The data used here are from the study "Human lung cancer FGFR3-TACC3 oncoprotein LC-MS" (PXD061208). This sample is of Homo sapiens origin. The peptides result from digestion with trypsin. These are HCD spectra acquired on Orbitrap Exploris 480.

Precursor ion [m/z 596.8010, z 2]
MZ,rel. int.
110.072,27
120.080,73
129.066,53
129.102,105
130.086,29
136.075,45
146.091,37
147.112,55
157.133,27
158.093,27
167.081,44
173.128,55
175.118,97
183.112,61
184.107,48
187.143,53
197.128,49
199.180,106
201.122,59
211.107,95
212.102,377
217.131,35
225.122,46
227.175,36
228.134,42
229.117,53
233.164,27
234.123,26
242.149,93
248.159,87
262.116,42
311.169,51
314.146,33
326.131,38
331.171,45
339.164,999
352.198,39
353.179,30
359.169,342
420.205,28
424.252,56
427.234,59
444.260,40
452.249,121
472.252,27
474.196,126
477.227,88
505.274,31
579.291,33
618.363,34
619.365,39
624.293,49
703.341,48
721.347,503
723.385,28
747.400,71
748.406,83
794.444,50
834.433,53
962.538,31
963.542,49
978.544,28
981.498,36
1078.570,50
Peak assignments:
- y1, 147.112
- y2, 248.159
- y4, 420.205
- y5, 477.227
- y6, 624.293
- y7, 721.347
- y8, 834.433
- y9, 981.498
- b2, 212.102
- b3, 359.169
- b4, 472.252
- y1-H2O, 129.102
- y1-NH3, 130.086
- y7-H2O, 703.341
- a2, 184.107
- a3, 331.171
- a4, 444.260
- internal FGG, 262.116
- internal PFGGD, 474.196
- imm F, 120.080
Candidate peptides:
1. PNFIPFGGDTK, probability 99%
Elemental formula: C56H81N13O16; Calculated monoisotopic mass: 1191.5924 Da; Matched intensity: 41%; Backbone bonds with an ion: 8 of 10; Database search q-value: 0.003; From protein: Transforming acidic coiled-coil-containing protein 3 (TACC3, Q9Y6A5); Taxon: Homo sapiens; Order not fixed by the main ion series: P1-N2, G8-D9